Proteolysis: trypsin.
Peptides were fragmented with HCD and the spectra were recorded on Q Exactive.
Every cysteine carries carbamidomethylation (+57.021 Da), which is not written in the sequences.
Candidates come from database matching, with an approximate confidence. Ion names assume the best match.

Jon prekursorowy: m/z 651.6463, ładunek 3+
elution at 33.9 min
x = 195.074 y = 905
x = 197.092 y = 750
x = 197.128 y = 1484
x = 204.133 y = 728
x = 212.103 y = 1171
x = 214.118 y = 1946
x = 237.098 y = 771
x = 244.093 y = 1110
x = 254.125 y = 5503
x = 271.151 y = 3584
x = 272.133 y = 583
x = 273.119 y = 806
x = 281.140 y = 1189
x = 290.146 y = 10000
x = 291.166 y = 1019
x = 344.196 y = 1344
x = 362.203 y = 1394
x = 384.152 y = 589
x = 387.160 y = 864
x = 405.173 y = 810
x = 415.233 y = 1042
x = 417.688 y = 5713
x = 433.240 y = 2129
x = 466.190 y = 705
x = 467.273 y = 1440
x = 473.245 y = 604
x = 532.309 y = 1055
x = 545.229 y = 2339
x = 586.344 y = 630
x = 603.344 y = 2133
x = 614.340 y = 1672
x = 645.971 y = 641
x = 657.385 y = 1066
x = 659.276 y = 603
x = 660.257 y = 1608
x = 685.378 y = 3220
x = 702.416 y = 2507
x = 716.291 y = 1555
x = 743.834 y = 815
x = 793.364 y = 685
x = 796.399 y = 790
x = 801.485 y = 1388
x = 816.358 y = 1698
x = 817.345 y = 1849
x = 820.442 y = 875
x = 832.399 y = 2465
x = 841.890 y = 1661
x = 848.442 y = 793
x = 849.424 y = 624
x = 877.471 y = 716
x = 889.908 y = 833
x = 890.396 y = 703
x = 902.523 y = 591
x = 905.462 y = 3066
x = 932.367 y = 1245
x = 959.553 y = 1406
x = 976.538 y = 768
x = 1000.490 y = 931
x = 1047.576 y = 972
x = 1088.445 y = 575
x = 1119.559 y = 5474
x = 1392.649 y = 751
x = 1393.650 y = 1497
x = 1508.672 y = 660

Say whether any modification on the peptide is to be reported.
Nope.

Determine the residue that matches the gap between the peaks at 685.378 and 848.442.
The two peaks differ by 163.064; this matches tyrosine (Y), residue mass 163.063.

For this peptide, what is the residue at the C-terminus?
Arginine, written R.

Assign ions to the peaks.
290.146,y2 +DR
405.173,y3 +D
281.140,y4++ +R
417.688,y7++ +TGD
743.834,y13++
793.364,y14++ +V
841.890,y15++ +P
271.151,b2 +NR
467.273,b4 +PV
614.340,b5 +F
685.378,b6 +A
848.442,b7 +Y
905.462,b8 +G
1119.559,b10 +VD
1392.649,b13 +TGD
832.399,b15++ +RD
889.908,b16++ +D
272.133,y2-H2O
273.119,y2-NH3
387.160,y3-H2O
659.276,y5-NH3
716.291,y6-NH3
816.358,y7-H2O
817.345,y7-NH3
932.367,y8-NH3
254.125,b2-NH3
586.344,a5
657.385,a6
820.442,a7
877.471,a8
645.971,precursor-NH3+++
197.128,internal-PV
344.196,internal-PVF
415.233,internal-PVFA

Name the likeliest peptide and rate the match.
NRPVFAYGVDTGDRDDR (almost certain, 99%)

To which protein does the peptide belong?
Uncharacterized protein (LMXM_11_0740, E9ANL9), residues 60 to 76.